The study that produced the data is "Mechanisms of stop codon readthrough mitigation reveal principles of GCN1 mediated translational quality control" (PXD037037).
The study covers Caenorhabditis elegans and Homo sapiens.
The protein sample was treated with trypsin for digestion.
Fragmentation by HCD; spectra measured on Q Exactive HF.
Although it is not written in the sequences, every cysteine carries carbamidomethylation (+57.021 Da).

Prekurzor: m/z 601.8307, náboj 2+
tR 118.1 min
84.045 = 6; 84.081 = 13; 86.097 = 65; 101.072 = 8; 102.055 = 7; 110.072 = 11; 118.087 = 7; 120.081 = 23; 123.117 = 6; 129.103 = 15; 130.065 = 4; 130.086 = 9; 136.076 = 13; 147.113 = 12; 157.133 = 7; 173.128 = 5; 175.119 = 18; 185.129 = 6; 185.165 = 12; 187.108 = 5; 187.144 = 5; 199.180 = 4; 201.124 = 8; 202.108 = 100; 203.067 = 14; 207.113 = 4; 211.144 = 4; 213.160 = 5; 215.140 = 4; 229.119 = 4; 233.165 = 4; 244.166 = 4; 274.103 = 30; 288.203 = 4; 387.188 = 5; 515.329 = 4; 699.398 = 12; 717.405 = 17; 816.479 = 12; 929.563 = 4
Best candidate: SDALVW[Oxidation]QVIR (strong, 90%)
Mods: oxidation on W6 | Molecular formula: C54H87N15O16 | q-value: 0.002 | Residues whose order the peaks leave open: S1-D2, Q7-V8
Peak identities: 84.045: immonium Q-NH3 | 86.097: immonium L/I | 101.072: immonium Q | 175.119: y1 | 203.067: b2 | 274.103: b3 | 288.203: y2 | 387.188: b4 | 515.329: y4 | 717.405: y5 | 816.479: y6 | 929.563: y7